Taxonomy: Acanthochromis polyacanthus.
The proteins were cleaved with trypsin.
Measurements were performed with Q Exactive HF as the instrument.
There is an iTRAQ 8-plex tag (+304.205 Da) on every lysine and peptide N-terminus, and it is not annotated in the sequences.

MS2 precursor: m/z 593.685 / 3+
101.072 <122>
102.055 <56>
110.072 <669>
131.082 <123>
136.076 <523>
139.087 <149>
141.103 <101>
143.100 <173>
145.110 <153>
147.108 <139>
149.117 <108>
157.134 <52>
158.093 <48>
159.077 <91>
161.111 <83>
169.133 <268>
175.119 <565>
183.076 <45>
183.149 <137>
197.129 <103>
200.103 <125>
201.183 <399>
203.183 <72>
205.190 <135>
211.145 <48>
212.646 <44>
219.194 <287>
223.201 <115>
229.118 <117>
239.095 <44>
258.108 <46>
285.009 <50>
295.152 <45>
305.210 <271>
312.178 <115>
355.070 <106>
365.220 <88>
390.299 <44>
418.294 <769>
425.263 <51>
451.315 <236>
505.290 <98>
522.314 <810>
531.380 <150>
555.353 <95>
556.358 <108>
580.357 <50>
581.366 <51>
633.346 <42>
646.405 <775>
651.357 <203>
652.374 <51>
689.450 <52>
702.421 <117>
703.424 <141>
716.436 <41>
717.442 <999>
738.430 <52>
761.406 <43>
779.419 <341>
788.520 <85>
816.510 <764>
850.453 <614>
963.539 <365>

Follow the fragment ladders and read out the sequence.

The precursor at m/z 593.685 with charge 3+ has a neutral mass of 1778.033 Da.

y series, reading in from the C-terminus, initial value water plus a proton (19.018):
y1 175.119: +156.101 = R
y2 312.178: +137.059 = H
y3 425.263: +113.085 = L/I
y4 522.314: +97.051 = P
y5 651.357: +129.043 = E
y6 779.419: +128.062 = Q
y7 850.453: +71.034 = A
y8 963.539: +113.086 = L/I
From the last y ion to the whole peptide (MH+): 815.50 = an unread stretch

b-ion series, N-terminus onward, starting at 1.007 (a proton):
b1 418.294: +417.287 = L/I with the terminal +304.21
b2 531.380: +113.086 = L/I
b3 646.405: +115.025 = D
b4 717.442: +71.037 = A
b5 816.510: +99.068 = V

Matched to ILDAVIAQEPLHR, 1778.036 Da calc. The masses do not tell L from I, so that choice is not read from the ladders.

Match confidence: very high
Assigned peaks: {"Q immonium": 101.072, "E immonium": 102.055, "H immonium": 110.072, "y(1)-NH3": 158.093, "y(1)": 175.119, "internal-PL-CO": 183.149, "internal-AQ": 200.103, "internal-PL": 211.145, "internal-LD": 229.118, "internal-QE": 258.108, "y(2)-NH3": 295.152, "whole tag": 305.210, "y(2)": 312.178, "a(1)": 390.299, "b(1)": 418.294, "y(3)": 425.263, "y(4)-NH3": 505.290, "y(4)": 522.314, "b(2)": 531.380, "y(5)-H2O": 633.346, "b(3)": 646.405, "y(5)": 651.357, "a(4)": 689.450, "b(4)": 717.442, "y(6)-H2O": 761.406, "y(6)": 779.419, "a(5)": 788.520, "b(5)": 816.510, "y(7)": 850.453, "y(8)": 963.539}